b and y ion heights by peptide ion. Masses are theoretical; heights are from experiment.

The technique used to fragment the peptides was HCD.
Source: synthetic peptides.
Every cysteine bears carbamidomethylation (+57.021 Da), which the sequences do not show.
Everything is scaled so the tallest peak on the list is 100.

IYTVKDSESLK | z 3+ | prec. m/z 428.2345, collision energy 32
147.113/38 [y1]
260.197/11 [y2]
277.155/10 [b2]
282.155/2 [y5^2+]
347.229/19 [y3]
378.202/3 [b3]
403.716/42 [y7^2+]
404.216/15 [b7^2+]
453.251/25 [y8^2+]
476.271/5 [y4]
503.774/47 [y9^2+]
512.253/7 [b9^2+]
563.304/31 [y5]
585.306/44 [y10^2+]
678.330/76 [y6]
806.425/100 [y7]
807.425/37 [b7]
905.494/29 [y8]
1006.542/8 [y9]
1023.499/3 [b9]

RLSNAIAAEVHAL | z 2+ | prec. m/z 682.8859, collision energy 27
132.102/7 [y1]
203.139/4 [y2]
340.198/28 [y3]
363.716/3 [b7^2+]
399.235/4 [b8^2+]
439.266/8 [y4]
463.756/9 [b9^2+]
513.291/4 [b10^2+]
542.305/1 [b5]
568.309/7 [y5]
581.820/100 [b11^2+]
617.339/87 [b12^2+]
639.346/3 [y6]
655.389/8 [b6]
710.383/2 [y7]
726.426/5 [b7]
797.463/4 [b8]
926.505/25 [b9]
1025.574/54 [b10]

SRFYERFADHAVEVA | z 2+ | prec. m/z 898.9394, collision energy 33
244.140/9 [b2]
586.778/100 [b9^2+]
625.330/45 [y6]
655.307/15 [b10^2+]
683.315/12 [b5]
690.826/16 [b11^2+]
740.357/26 [y7]
740.360/26 [b12^2+]
804.881/87 [b13^2+]
854.416/24 [b14^2+]
1172.548/54 [b9]

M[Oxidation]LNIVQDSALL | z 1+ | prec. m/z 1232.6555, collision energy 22
261.127/1 [b2]
375.170/2 [b3]
488.254/12 [b4]
587.322/21 [b5]
646.341/22 [y6]
715.381/16 [b6]
745.409/12 [y7]
830.408/18 [b7]
858.493/2 [y8]
917.440/17 [b8]
972.536/3 [y9]
988.477/64 [b9]
1101.561/100 [b10]

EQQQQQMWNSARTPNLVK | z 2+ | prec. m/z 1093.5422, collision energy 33
147.113/25 [y1]
246.181/27 [y2]
258.108/34 [b2]
359.265/25 [y3]
386.167/34 [b3]
514.226/31 [b4]
570.361/56 [y5]
642.284/12 [b5]
671.409/25 [y6]
770.343/11 [b6]
827.510/36 [y7]
836.933/9 [y14^2+]
898.547/33 [y8]
900.962/14 [y15^2+]
901.383/7 [b7]
964.992/26 [y16^2+]
985.579/57 [y9]
1020.489/10 [b17^2+]
1099.622/90 [y10]
1285.701/100 [y11]
1416.742/68 [y12]
1544.800/41 [y13]
1672.859/13 [y14]

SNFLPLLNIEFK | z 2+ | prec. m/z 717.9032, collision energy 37
147.113/2 [y1]
202.082/100 [b2]
294.181/8 [y2]
349.151/37 [b3]
423.224/4 [y3]
462.235/1 [b4]
487.289/2 [y8^2+]
536.308/5 [y4]
559.287/1 [b5]
650.351/8 [y5]
763.435/7 [y6]
876.519/3 [y7]
973.572/24 [y8]
1086.656/2 [y9]
1233.724/1 [y10]

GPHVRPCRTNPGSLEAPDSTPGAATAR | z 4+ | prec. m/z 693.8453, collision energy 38
155.081/14 [b2]
175.119/24 [y1]
246.156/3 [y2]
292.140/6 [b3]
322.180/37 [y7^2+]
322.685/10 [b6^2+]
347.204/6 [y3]
391.209/3 [b4]
418.241/9 [y4]
489.278/14 [y5]
546.299/48 [y6]
547.310/15 [b5]
588.296/4 [b10^2+]
643.352/100 [y7]
644.363/33 [b6]
665.333/7 [b12^2+]
708.849/10 [b13^2+]
744.400/5 [y8]
765.391/12 [b14^2+]
829.913/76 [b15^2+]
831.432/18 [y9]
856.416/3 [y18^2+]
865.431/29 [b16^2+]
946.459/10 [y10]
971.471/23 [b18^2+]
1014.987/3 [b19^2+]
1043.512/11 [y11]